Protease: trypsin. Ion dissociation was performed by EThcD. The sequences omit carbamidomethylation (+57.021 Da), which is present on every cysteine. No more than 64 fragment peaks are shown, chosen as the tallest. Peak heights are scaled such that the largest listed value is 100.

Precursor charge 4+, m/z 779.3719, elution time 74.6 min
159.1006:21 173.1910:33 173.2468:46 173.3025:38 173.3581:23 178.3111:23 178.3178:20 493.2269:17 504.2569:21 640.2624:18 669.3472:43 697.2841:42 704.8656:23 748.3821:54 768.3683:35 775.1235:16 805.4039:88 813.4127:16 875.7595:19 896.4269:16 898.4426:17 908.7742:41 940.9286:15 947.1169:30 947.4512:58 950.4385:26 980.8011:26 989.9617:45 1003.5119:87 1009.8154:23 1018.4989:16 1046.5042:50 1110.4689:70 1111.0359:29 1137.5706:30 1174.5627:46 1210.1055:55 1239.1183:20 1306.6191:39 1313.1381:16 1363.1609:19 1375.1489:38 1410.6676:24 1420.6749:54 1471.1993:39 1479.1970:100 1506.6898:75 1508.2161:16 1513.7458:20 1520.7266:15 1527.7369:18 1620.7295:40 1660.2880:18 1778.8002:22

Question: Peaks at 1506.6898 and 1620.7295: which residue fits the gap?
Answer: A residue mass of 114.0429, that of asparagine (N), matches the observed gap of 114.0397.

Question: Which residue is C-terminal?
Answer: Arginine (R)

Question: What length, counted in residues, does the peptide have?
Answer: Its length is 27 residues.

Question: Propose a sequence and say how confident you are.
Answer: ASTDTM[Oxidation]GRPCLPWNSATVLQQTYHAHR (high)

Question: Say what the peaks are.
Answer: z1 = 159.1006, c5 = 493.2269, z4 = 504.2569, c6 = 640.2624, z11²⁺ = 669.3472, c7 = 697.2841, z12²⁺ = 704.8656, z13²⁺ = 748.3821, z6 = 768.3683, p-NH3⁴⁺ = 775.1235, z14²⁺ = 805.4039, y14²⁺ = 813.4127, z7 = 896.4269, z15²⁺ = 898.4426, z23³⁺ = 908.7742, z24³⁺ = 947.1169, z24³⁺+i = 947.4512, c9 = 950.4385, c18²⁺ = 989.9617, z17²⁺ = 1003.5119, z26³⁺ = 1009.8154, c19²⁺ = 1046.5042, c10 = 1110.4689, z9 = 1137.5706, c21²⁺ = 1174.5627, z20²⁺ = 1210.1055, c23²⁺ = 1306.6191, c24²⁺ = 1375.1489, c25²⁺ = 1410.6676, c26²⁺ = 1479.1970, c13 = 1506.6898, c14 = 1620.7295, c16 = 1778.8002

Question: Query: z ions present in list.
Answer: z1, z4, z6, z7, z9, z11, z12, z13, z14, z15, z17, z20, z23, z24 and z26.